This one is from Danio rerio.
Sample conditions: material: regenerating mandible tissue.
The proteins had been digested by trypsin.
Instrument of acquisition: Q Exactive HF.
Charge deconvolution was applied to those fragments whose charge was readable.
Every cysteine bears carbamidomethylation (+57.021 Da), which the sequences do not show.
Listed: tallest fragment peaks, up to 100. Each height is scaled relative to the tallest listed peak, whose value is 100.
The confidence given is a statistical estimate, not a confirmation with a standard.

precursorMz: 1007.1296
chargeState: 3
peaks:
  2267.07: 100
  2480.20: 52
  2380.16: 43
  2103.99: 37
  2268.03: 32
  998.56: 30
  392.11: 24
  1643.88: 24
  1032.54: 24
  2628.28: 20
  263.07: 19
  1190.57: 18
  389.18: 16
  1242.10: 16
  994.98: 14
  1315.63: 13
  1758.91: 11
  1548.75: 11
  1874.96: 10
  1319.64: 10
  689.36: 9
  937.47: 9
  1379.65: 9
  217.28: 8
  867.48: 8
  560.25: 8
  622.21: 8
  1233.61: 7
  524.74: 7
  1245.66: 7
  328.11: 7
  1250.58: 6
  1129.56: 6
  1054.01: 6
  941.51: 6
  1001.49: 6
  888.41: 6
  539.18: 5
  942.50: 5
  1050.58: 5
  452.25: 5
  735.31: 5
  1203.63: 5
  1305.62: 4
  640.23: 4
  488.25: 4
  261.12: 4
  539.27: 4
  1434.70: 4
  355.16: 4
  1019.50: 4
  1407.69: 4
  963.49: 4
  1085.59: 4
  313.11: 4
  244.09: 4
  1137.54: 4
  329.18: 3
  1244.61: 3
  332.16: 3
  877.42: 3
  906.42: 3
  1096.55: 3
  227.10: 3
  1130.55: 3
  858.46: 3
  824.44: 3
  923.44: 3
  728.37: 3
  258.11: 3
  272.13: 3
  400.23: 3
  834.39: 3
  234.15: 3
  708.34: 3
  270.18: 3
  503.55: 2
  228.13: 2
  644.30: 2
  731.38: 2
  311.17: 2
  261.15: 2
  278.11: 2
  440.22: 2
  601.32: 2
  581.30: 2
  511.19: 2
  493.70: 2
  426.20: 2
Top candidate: DM[Oxidation]EFTIYDDDDVATFLQGLEERPQR
Chance of being right: 0.90
Modifications: oxidation on M2
Formula: C130H195N33O48S
Mass error: +3.9 ppm
Matched intensity: 43%
Bonds covered: 11 of 24
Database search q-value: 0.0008
Precursor neutral mass: 3018.367 Da
Residues whose order the peaks leave open: D1-M2, V12-R22, P23-R25
Fragment ions:
mz,ion
263.07,b2+
328.11,b3-CH4SO+
392.11,b3+
400.23,y3+
539.18,b4+
622.21,b5-H2O+
640.23,b5+
735.31,b6-H2O+
937.47,y16++
994.98,y17++
1190.57,y20++
1305.62,y22-H2O++
1643.88,y14+
1758.91,y15+
2103.99,y18+
2267.07,y19+
2380.16,y20+
2628.28,y22+